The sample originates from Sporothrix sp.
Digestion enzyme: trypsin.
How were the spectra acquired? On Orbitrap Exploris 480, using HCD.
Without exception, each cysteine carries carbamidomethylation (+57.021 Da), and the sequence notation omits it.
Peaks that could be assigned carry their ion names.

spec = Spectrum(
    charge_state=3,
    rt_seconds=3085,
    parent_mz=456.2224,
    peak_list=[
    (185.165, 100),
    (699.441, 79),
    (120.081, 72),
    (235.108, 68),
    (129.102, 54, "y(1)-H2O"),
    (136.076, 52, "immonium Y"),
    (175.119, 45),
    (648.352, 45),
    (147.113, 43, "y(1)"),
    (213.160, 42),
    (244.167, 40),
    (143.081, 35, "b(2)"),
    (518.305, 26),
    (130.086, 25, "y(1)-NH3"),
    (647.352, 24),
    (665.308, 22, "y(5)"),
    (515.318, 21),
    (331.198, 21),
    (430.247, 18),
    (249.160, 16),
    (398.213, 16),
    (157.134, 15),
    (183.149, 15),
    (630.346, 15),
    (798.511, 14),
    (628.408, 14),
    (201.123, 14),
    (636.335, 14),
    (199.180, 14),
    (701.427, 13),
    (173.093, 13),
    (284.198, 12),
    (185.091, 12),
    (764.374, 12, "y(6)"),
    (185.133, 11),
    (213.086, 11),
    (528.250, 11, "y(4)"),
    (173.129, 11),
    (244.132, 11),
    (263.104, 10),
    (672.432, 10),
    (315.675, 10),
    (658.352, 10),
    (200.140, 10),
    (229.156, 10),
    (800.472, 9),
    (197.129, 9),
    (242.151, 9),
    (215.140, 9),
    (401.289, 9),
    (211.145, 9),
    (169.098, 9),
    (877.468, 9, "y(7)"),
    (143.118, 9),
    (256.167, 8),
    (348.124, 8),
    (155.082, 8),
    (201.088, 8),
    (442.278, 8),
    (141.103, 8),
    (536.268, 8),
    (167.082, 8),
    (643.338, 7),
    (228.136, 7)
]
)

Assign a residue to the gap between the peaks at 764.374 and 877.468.
Measured gap 113.094 versus residue mass 113.084: a match to leucine or isoleucine (L/I).

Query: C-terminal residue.
The residue is lysine (K).

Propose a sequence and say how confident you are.
AAAEM[Oxidation]LVHSYMK (confidence 99%)

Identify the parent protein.
NAD(P)-binding domain-containing protein (SEUCBS140593_001771, A0ABP0B1S0, Sporothrix eucalyptigena), residues 200 to 211 (not unique: other genes encoding it, 2).

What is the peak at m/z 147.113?
The signal at m/z 147.113 corresponds to y(1), namely the last residue (K), charge 1+.